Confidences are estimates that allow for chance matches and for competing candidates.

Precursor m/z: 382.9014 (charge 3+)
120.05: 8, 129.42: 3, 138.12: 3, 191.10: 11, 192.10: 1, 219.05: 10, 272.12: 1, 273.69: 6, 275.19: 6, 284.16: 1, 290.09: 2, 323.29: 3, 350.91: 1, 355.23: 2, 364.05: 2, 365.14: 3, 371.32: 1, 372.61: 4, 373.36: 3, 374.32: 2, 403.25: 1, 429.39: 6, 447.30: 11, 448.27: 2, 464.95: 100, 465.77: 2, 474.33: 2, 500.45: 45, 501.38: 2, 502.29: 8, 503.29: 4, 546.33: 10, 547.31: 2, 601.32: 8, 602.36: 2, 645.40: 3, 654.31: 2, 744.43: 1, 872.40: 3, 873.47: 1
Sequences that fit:
1) FAALVVVGDKK - 99%
Precursor mass error: +1.3 ppm
Bond coverage: 8 of 10
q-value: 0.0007
Neutral mass: 1145.682 Da
Residues whose order the peaks leave open: G8-D9
Explained peaks:
120.05 → Imm-F
138.12 → y2++
191.10 → a2
219.05 → b2
273.69 → y5++
275.19 → y2
323.29 → y6++
372.61 → y7++
403.25 → b4
429.39 → y8++
447.30 → y4
448.27 → y4 iso1
464.95 → y9++
500.45 → y10++
502.29 → b5
546.33 → y5
547.31 → y5 iso1
601.32 → b6
602.36 → b6 iso1
645.40 → y6
744.43 → y7
872.40 → b9
873.47 → b9 iso1

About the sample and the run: Digest: trypsin. Which instrument and fragmentation? LTQ Orbitrap Velos and CID. Fragment tolerance: 0.5 m/z.